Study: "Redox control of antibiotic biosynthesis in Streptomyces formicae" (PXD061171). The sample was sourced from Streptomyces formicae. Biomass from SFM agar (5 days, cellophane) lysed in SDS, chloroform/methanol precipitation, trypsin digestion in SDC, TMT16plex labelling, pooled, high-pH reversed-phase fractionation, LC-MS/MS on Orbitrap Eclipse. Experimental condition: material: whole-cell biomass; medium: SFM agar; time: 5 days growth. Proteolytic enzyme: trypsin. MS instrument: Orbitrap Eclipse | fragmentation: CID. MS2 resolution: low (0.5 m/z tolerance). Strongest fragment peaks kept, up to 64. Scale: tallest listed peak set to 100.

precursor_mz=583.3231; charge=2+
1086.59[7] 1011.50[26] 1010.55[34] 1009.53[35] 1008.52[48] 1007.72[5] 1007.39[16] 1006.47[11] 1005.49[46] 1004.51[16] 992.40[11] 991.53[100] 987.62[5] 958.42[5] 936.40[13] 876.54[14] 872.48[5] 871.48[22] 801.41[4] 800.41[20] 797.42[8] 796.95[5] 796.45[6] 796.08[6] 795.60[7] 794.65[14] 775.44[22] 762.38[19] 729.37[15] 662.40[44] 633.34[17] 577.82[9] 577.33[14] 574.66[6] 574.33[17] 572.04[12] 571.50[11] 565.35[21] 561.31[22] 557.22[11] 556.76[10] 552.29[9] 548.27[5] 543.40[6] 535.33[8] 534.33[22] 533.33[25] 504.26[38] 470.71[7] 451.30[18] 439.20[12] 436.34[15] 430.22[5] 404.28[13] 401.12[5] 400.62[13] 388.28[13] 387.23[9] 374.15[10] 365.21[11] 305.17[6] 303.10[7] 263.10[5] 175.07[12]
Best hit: [TMTpro]-VEEITDR, probability 0.50; or [TMTpro]-VEELTDR, probability 0.50
The sequence fits with Ile and with Leu.
Peak assignments (top candidate):
175.07,y1
504.26,y4
633.34,y5
762.38,y6
404.28,b1
533.33,b2
662.40,b3
775.44,b4
876.54,b5
991.53,b6
374.15,y3-17
574.33,p-18^2
992.40,b6 iso1